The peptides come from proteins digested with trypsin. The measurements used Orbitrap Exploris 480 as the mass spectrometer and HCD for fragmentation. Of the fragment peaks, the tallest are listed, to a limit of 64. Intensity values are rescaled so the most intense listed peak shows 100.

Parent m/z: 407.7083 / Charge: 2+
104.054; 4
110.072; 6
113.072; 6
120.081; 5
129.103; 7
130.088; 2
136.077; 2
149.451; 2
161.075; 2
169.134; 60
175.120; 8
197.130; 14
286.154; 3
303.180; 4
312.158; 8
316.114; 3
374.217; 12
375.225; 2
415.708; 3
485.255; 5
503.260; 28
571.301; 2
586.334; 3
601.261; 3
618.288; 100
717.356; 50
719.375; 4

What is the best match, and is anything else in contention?
1. PVDEAAGR (prob. 0.99)

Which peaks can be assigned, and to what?
y1 at 175.12, y3 at 303.18, y4 at 374.22, y5 at 503.26, y6 at 618.29, y7 at 717.36, b2 at 197.13, b3 at 312.16, y3-NH3 at 286.15, y5-H2O at 485.26, y6-NH3 at 601.26, a2 at 169.13, internal DEA at 316.11

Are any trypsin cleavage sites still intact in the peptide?
It has none.

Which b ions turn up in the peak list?
b2 and b3.